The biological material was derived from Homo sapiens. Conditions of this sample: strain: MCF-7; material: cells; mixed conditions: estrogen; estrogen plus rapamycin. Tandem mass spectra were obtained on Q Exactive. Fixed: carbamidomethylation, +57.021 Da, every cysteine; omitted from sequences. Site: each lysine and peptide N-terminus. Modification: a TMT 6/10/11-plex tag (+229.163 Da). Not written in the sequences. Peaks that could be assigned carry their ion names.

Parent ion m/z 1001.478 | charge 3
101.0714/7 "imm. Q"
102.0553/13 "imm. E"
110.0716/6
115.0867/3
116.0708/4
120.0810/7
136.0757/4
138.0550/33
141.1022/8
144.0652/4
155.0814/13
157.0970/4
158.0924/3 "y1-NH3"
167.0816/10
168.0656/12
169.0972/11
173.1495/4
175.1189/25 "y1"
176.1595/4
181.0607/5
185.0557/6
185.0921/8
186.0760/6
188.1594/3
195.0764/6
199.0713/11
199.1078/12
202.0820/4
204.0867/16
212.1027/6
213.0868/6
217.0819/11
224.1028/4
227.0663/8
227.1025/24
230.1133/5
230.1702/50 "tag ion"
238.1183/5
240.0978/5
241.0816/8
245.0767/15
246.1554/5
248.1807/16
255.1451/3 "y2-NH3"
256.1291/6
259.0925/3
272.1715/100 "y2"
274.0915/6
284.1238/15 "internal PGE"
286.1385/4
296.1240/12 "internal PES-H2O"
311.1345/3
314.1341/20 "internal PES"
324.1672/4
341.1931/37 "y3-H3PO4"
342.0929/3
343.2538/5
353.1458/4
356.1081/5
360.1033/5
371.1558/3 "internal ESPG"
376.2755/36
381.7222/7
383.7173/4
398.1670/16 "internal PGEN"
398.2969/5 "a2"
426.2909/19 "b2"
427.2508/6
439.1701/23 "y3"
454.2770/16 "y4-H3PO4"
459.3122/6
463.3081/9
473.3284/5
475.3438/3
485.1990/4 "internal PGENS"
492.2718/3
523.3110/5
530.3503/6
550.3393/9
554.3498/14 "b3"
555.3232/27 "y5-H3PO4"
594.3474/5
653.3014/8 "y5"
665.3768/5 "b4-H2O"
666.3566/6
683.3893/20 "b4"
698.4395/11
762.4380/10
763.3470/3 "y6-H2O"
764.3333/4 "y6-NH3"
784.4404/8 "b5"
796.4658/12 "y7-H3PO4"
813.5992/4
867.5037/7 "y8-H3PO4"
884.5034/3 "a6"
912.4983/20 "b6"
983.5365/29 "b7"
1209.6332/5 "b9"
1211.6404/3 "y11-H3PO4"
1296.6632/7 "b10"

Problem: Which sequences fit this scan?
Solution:
1) PVQETQAPESPGENSEQALQTLS[Phospho]PR (99%)